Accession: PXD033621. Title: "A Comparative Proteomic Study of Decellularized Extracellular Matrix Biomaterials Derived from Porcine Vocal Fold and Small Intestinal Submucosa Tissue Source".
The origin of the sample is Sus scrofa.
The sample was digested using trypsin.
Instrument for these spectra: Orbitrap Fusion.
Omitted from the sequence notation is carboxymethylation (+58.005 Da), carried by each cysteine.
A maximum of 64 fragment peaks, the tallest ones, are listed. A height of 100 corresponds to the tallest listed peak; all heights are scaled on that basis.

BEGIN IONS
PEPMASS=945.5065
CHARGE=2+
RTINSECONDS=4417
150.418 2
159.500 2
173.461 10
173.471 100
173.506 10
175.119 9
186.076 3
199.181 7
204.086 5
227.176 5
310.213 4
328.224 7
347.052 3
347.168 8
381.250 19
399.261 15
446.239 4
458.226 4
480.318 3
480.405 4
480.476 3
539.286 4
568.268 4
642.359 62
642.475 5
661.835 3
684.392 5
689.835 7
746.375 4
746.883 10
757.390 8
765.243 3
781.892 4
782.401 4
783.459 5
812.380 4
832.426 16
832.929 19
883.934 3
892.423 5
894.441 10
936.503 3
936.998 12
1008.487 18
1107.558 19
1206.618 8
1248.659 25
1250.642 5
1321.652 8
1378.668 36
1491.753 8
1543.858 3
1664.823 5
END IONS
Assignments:
- y1 +R, 175.119
- y3 +GD, 347.168
- y4 +V, 446.239
- y6 +PV, 642.359
- y7 +D, 757.390
- y8 +H, 894.441
- y9 +N, 1008.487
- y10 +V, 1107.558
- y11 +V, 1206.618
- y12 +D, 1321.652
- y13 +G, 1378.668
- y13++, 689.835
- y14 +I, 1491.753
- y14++, 746.375
- y15++ +A, 781.892
- y16++ +T, 832.426
- b2 +LI, 227.176
- b3 +T, 328.224
- b4 +A, 399.261
- b7 +IGD, 684.392
- b8 +V, 783.459
- b12, 1248.659
- b15 +PVV, 1543.858
- b3-H2O, 310.213
- b4-H2O, 381.250
- a2, 199.181
- prec-H2O++, 936.503
- prec-NH3++, 936.998
- y16++ isotope, 832.929
Call: LITAIGDVVNHDPVVGDR, 0.99
Modified residues: none
Chemical formula: C82H136N24O27
Mass error: -1.2 ppm
Matched intensity: 64%
Cleavages seen: 14 of 17
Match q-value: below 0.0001
Observed mass: 1888.998 Da
Residues the ladder does not order: P13-V14, G16-D17